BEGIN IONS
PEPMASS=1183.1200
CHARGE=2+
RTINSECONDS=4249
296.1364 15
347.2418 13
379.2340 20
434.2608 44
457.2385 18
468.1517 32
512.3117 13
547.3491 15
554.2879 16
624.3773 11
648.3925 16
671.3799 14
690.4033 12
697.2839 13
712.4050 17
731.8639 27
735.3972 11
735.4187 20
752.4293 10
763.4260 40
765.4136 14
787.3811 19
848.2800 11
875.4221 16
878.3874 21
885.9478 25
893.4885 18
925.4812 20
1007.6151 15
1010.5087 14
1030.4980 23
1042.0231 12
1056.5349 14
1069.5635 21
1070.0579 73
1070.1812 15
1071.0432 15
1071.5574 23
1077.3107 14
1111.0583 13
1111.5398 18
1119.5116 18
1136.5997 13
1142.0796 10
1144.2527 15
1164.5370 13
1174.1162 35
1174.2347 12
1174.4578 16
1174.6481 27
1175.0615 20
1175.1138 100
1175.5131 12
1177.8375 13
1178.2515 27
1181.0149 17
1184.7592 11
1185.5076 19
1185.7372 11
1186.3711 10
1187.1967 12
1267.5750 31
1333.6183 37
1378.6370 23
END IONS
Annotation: y4 (434.2608); y7 (763.4260); precursor-H2O 2+ (1174.1162); y19 2+ (1069.5635); y6 (648.3925); y5 (547.3491); y10 (1136.5997); b7-NH3 (735.3972); b7 (752.4293)
Best candidate: QVPVTQVFSKDEMIDTISVTK
ID confidence: strong, 90%
Theoretical neutral mass: 2364.2247 Da; Explained intensity: 16%; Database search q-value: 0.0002

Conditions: Sample origin: Adineta vaga. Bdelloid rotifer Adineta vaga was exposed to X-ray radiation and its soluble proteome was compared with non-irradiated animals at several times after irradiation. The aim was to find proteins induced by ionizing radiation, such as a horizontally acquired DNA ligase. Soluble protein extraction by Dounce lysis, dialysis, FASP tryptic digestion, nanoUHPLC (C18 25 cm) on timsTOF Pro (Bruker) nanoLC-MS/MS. Recorded for this sample: material: whole animal soluble protein extract. Protease for the digest: trypsin. Analysis was carried out on timsTOF Pro.